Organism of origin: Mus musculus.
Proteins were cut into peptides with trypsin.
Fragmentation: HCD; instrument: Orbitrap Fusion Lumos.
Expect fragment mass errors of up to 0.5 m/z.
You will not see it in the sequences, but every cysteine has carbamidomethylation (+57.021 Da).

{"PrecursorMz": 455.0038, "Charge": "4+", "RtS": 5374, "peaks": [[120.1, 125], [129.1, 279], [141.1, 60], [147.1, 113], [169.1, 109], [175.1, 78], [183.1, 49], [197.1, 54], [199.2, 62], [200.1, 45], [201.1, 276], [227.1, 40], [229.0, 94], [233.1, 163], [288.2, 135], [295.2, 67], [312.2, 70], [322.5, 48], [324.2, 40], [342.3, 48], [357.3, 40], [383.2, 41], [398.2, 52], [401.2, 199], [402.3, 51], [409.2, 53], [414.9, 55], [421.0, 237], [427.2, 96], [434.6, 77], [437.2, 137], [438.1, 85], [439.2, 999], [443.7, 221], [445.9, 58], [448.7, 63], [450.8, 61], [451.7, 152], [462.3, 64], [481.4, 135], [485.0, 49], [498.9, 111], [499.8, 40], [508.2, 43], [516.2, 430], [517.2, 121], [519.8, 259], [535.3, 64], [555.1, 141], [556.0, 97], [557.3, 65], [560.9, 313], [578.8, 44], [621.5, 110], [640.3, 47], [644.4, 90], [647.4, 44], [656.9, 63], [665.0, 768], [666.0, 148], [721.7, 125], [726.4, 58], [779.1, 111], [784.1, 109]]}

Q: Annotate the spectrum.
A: y1 +R (175.1) | y2 +I (288.2) | y3 +I (401.2) | y3++ (201.1) | y4 +D (516.2) | y5 +K (644.4) | y9++ (535.3) | y11++ +GD (621.5) | y12++ +S (665.0) | y13++ +I (721.7) | y14++ +D (779.1) | y14+++ (519.8) | y3-H2O (383.2) | a1 (120.1) | a2 (233.1) | y12+++ or b8-H2O++ (443.7) | b9++ or y13+++ (481.4) | y3 isotope (402.3) | y4 isotope (517.2)

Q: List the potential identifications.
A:
#1 M[+15.9949]LDISGDRGVLKDIIR 99%

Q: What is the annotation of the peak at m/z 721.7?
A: The peak at m/z 721.7 belongs to y13++, i.e. the last 13 residues (ISGDRGVLKDIIR), charge 2+.

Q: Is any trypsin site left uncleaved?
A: After R8 and K12; 2 in total.